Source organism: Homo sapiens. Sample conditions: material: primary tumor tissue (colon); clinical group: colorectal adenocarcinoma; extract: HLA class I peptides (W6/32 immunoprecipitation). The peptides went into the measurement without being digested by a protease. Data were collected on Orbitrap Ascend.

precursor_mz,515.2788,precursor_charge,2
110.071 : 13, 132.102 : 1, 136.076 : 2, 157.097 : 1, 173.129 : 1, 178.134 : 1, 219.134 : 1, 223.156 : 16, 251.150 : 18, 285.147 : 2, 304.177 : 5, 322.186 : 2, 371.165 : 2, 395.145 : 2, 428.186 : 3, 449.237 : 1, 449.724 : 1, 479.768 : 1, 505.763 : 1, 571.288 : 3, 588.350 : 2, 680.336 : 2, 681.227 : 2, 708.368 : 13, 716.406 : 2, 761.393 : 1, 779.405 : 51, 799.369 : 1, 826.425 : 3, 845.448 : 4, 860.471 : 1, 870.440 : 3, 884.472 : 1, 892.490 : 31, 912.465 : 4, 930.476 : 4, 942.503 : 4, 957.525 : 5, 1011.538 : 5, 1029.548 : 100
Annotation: y6+ at 708.368 | y7+ at 779.405 | y8+ at 892.490 | b2+ at 251.150 | b3+ at 322.186 | b8+ at 912.465 | y7-H2O+ at 761.393 | b3-H2O+ at 304.177 | a2+ at 223.156 | a8+ at 884.472 | precursor+ at 1029.548 | H immonium at 110.071 | Y immonium at 136.076
Candidates:
1) HLAPRSSYV - 0.99
PTMs: none | Theoretical neutral mass: 1028.5403 Da | Mass error: +2.6 ppm | Explained intensity: 81% | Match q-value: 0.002 | From protein: Protein bicaudal C homolog 1 (BICC1, Q9H694) | Location: 716-724 | Measured neutral mass: 1028.543 Da